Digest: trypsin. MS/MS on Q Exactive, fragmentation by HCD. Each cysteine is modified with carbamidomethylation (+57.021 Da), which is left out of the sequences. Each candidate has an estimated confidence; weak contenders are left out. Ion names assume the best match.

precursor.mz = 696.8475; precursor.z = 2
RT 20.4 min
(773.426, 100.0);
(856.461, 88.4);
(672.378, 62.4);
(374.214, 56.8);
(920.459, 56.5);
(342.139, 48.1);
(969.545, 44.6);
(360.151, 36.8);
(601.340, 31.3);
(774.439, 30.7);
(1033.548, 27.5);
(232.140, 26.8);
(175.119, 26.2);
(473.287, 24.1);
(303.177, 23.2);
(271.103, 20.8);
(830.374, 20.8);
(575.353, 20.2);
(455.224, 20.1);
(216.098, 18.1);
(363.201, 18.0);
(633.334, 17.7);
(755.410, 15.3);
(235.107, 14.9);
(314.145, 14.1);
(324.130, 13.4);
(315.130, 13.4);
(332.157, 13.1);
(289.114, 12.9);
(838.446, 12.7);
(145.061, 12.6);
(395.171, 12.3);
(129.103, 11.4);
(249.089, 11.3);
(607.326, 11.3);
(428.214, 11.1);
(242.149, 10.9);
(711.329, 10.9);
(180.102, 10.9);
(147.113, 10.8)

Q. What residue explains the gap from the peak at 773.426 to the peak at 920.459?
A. The gap is 147.033, which matches methionine (M) with oxidation, residue mass 147.035.

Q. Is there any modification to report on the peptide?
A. Yes, modified as follows: oxidation on M7.

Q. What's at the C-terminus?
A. That is arginine (R).

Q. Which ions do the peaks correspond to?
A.
175.119  y1 +R
232.140  y2 +G
303.177  y3 +A
374.214  y4 +A
473.287  y5 +V
601.340  y6 +Q
672.378  y7 +A
773.426  y8 +T
920.459  y9 +M(ox)
1033.548  y10 +L
145.061  b2 +SG
289.114  b4 +SG
360.151  b5 +A
755.410  y8-H2O
856.461  y9-CH4SO
969.545  y10-CH4SO
271.103  b4-H2O
342.139  b5-H2O
455.224  b6-H2O
332.157  a5
216.098  int. SGA
242.149  int. GAL
249.089  int. M(ox)T

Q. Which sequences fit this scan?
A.
- SGSGALM(ox)TAQVAAGR	0.99